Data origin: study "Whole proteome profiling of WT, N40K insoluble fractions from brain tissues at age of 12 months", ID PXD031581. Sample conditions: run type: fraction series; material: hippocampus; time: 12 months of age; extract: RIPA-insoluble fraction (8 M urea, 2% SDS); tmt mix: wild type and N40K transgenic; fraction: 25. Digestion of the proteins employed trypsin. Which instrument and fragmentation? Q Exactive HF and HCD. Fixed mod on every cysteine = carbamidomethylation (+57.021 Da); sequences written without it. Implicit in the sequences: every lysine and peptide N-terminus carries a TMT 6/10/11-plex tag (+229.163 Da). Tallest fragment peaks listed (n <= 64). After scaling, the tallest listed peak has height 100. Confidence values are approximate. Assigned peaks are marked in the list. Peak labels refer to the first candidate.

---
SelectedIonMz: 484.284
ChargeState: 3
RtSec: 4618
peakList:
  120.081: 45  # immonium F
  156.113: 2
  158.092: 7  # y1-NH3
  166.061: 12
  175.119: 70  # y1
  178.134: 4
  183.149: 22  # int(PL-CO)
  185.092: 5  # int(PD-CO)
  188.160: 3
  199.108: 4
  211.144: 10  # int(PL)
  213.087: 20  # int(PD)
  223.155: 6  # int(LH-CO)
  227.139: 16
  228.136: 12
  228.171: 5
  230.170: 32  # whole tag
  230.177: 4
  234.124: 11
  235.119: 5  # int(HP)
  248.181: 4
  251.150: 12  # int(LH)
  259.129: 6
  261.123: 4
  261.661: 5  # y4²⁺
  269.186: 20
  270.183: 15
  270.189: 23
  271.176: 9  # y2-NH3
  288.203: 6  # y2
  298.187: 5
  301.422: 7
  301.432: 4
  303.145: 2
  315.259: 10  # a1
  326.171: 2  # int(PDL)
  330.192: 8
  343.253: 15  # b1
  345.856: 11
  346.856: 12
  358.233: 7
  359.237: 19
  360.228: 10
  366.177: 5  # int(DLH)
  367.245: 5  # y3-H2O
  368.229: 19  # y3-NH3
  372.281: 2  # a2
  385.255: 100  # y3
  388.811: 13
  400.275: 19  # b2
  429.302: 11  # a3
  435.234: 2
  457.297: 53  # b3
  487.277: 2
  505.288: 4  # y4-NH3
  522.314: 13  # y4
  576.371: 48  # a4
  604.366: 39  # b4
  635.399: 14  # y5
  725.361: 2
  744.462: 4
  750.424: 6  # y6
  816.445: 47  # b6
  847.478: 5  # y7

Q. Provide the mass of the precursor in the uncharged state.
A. It is 1449.830 Da, since (m/z − 1.00728) × 3 gives that value.

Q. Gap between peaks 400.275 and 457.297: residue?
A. Here the gap is 57.022, a match for glycine (G) with its residue mass of 57.021.

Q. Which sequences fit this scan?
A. LGGFPDLHPLR
Match confidence: 0.99

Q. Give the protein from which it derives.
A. Leucine rich repeat containing 10B (Lrrc10b, G3XA50), residues 194 to 204.

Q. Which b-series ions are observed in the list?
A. b1, b2, b3, b4 and b6.